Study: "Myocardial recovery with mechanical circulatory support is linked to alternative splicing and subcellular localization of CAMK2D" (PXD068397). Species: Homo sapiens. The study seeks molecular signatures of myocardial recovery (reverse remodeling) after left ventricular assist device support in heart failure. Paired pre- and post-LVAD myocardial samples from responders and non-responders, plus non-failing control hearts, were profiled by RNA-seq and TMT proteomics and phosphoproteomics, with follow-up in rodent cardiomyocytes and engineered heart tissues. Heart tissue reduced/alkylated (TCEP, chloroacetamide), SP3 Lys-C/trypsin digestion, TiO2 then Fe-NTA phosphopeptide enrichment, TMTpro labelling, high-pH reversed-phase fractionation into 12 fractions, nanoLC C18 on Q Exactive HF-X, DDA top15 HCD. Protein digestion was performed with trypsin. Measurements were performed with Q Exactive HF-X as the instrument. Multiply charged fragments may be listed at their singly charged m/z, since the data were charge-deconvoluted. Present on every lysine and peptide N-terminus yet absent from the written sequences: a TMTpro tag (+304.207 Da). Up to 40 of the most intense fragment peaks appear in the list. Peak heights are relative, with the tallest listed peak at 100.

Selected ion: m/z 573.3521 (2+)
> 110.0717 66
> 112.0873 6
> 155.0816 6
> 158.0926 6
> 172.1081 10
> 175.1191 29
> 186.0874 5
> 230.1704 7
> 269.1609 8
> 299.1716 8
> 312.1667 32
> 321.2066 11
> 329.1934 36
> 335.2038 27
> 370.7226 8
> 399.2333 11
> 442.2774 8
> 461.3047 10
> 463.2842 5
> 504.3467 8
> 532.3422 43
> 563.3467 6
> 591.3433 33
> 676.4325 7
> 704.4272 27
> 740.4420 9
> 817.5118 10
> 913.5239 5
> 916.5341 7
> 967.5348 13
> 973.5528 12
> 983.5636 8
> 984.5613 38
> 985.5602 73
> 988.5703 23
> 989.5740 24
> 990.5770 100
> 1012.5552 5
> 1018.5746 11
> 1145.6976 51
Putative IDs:
#1 TGQLLPGR (99%)
Modified residues: only the fixed ones
Error: +0.7 ppm
Matched intensity: 35%
Bonds covered: 6 of 7
Observed mass: 1144.690 Da
Order not shown by the fragments: P6-G7
Ion assignments:
- 175.1191: y1
- 329.1934: y3
- 442.2774: y4
- 740.4420: y7
- 370.7226: y7 2+
- 463.2842: b2
- 591.3433: b3
- 704.4272: b4
- 817.5118: b5
- 158.0926: y1-NH3
- 312.1667: y3-NH3
- 563.3467: a3
- 676.4325: a4
- 1145.6976: parent
- 299.1716: internal GQL
- 112.0873: imm R-NH3